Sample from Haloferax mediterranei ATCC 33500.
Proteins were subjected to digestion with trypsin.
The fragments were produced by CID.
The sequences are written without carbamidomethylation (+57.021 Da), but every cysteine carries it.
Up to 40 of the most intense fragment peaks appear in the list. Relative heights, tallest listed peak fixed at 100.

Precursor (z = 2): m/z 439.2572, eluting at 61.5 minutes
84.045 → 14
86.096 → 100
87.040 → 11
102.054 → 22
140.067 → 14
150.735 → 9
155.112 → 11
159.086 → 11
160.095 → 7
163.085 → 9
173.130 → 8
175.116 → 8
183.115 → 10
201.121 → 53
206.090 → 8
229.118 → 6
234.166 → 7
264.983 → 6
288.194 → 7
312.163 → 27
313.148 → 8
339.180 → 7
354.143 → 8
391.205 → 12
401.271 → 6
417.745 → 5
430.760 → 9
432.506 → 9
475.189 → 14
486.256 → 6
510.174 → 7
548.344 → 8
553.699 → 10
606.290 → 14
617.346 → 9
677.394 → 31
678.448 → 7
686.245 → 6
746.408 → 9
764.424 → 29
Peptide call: LSEFLLR (0.80)
Interpreted peaks:
m/z 84.045: Imm-E-H2O
m/z 86.096: Imm-L/I
m/z 102.054: Imm-E
m/z 173.130: a2
m/z 175.116: y1
m/z 183.115: b2-H2O
m/z 201.121: b2
m/z 677.394: y5
m/z 746.408: y6-H2O
m/z 764.424: y6